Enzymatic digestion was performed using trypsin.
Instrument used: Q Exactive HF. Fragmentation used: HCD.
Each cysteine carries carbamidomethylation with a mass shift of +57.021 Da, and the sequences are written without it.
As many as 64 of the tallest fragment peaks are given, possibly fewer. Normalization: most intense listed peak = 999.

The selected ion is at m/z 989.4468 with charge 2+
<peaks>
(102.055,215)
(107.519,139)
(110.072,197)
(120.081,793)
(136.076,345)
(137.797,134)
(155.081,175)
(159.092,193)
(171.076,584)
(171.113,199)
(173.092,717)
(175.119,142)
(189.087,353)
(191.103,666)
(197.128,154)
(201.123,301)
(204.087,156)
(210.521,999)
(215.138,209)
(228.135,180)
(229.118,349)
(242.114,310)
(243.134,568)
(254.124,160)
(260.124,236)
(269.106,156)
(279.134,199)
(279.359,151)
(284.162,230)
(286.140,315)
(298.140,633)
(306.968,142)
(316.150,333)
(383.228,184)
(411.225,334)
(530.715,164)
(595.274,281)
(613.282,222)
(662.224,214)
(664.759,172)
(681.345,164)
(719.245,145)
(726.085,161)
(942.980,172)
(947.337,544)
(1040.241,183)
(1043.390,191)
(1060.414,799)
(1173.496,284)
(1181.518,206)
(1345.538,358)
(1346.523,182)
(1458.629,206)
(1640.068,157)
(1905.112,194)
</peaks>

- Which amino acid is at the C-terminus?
  Alanine, symbol A.

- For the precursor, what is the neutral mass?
  In daltons, 1976.879, from (m/z − 1.00728) × 2.

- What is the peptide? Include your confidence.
  MHDYDGNNLLDGLELSTA 0.99

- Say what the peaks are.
  b_9: 1060.414
y_2-H2O: 173.092
y_2: 191.103
b_8: 947.337
b_12: 1345.538
imm. Y: 136.076
internal LDG: 286.140
b_10: 1173.496
y_3-H2O: 260.124
imm. E: 102.055
b_5: 662.224
b_13: 1458.629
imm. H: 110.072
b_9-NH3: 1043.390
b_12-NH3++: 664.759
b_9++: 530.715
b_2: 269.106
b_6: 719.245

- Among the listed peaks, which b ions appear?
  b2, b5, b6, b8, b9, b10, b12 and b13.

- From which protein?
  Multiple coagulation factor deficiency protein 2 (MCFD2, Q8NI22), residues 79 to 96.

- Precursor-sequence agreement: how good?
  The m/z should be 989.4466 in theory, so the error is +0.2 ppm.

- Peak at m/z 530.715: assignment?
  The ion b_9++ accounts for m/z 530.715: the first 9 residues (MHDYDGNNL), charge 2+.